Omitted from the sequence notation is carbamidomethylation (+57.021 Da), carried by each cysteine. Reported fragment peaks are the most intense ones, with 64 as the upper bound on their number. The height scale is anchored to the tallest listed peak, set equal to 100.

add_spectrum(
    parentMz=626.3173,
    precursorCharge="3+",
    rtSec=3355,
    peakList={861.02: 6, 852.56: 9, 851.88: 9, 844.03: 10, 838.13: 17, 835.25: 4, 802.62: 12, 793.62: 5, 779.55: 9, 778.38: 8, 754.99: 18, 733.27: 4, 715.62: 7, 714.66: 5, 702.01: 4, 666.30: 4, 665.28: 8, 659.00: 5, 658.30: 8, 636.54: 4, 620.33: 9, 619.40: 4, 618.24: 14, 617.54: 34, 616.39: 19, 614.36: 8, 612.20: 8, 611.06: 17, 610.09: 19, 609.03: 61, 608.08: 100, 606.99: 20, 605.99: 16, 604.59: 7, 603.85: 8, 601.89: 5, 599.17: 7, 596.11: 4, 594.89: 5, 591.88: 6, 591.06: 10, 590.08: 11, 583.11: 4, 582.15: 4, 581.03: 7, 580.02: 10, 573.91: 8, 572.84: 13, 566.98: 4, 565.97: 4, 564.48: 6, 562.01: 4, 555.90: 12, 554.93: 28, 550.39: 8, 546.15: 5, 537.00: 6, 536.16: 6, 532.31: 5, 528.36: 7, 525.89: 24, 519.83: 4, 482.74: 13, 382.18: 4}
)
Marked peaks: y(5) = 608.08, y(13)+++ = 525.89, b(9)++ = 606.99, b(13)++ = 802.62, b(14)++ = 851.88, y(7) = 778.38, b(5) = 658.30, b(8)++ = 550.39, y(6) = 665.28, y(9)++ = 532.31, y(6) isotope = 666.30
Best match: [+42.0106]-MEELLRRELGCSSVR
Assignment confidence: secure, 99%
Calculated mass: 1875.9295 Da
Precursor mass error: +0.3 ppm
Explained intensity: 28%
Cleavages seen: 8 of 14
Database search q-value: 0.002
Protein match: Ketosamine-3-kinase (FN3KRP, Q9HA64)
Organism: Homo sapiens
Order not fixed by the main ion series: M1-E2, E3-L5, R7-E8, C11-S13

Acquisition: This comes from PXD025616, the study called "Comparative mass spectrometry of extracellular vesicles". The study covers Homo sapiens and Mus musculus. Conditions of this sample: treatment: ITGAV immunoprecipitation; extract: anti-ITGAV pull-down with streptavidin magnetic beads. Peptides were produced with trypsin as the protease. MS instrument: Orbitrap Fusion Lumos | fragmentation: CID. The fragment scans are low resolution (about ±0.5 m/z).